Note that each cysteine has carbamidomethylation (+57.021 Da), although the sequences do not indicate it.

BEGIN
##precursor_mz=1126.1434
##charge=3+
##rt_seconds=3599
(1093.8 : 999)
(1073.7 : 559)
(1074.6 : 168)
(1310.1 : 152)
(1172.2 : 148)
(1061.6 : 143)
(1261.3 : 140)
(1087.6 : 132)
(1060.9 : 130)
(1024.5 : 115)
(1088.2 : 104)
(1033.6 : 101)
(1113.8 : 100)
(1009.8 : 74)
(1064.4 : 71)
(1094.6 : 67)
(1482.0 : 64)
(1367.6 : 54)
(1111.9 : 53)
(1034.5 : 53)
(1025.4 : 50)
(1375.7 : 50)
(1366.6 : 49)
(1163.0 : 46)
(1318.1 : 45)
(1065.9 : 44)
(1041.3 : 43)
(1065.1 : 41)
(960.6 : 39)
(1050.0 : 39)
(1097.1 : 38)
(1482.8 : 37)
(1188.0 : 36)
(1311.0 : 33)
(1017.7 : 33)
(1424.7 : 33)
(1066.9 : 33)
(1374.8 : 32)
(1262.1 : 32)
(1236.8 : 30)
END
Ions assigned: y8 1061.6 | y19++ 1172.2 | y21++ +FE 1310.1 | y22++ +I 1366.6 | y16-H3PO4++ 960.6 | y21-H3PO4++ 1261.3 | p-H3PO4+++ 1093.8
Proposed peptides:
1) ASAGQDDIFEVPES(+79.97)VVSDMEEERS(+79.97)PSHLR (tentative, 40%)
2) ASAGQDDIFEVPESVVS(+79.97)DMEEERS(+79.97)PSHLR (speculative, 15%)
3) ASAGQDDIFEVPES(+79.97)VVSDMEEERSPS(+79.97)HLR (speculative, 10%)
4) ASAGQDDIFEVPESVVSDMEEERS(+79.97)PS(+79.97)HLR (speculative, 10%)
5) something else (speculative, 25%)
The fragments leave the site open.
Measured neutral mass: 3375.408 Da

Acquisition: Organism(s): Mus musculus. Sample details: run type: fraction series; material: testis; extract: phosphopeptides, SCX-IMAC enrichment; fraction: 8. The proteins underwent trypsin digestion. Fragmentation by CID; spectra measured on LTQ Orbitrap. The fragment scans are low resolution (about ±0.5 m/z).